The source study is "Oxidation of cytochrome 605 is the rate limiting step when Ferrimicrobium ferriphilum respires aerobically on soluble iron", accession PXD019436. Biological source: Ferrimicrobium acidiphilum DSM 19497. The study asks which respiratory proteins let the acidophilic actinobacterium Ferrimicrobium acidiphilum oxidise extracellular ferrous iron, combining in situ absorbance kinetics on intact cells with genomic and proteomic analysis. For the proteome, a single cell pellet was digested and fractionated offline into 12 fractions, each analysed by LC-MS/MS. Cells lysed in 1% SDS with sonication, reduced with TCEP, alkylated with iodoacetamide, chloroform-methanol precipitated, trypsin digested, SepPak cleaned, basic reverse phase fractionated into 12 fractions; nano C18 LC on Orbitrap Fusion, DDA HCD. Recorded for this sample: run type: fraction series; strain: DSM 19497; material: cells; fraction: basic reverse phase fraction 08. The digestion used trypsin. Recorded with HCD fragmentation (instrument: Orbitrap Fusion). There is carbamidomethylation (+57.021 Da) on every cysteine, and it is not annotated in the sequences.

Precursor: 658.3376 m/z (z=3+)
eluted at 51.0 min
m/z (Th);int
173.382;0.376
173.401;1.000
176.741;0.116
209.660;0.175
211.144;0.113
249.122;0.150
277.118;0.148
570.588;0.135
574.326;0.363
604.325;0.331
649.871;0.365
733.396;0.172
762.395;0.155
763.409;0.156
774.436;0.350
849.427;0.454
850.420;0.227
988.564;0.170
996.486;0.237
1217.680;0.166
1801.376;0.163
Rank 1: EFVPLFPFFSGTPNAFR
Confidence in the match: probable, 90%
Lower-ranked matches: nothing close
Modified residues: none
Calculated monoisotopic mass: 1971.9883 Da
Error: +1.3 ppm
Bond coverage: 6 of 16
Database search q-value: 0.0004
Protein: Isoleucine--tRNA ligase (ileS, A0A0D8FWJ5)
Protein positions: 313-329
Organism: Ferrimicrobium acidiphilum
Stretches of unproven order: E1-F2, V3-F6, P7-F8, G11-T12, P13-R17
Matched peaks: y5 at 604.325, y7 at 762.395, y8 at 849.427, y9 at 996.486, b2 at 277.118, b6 at 733.396, a2 at 249.122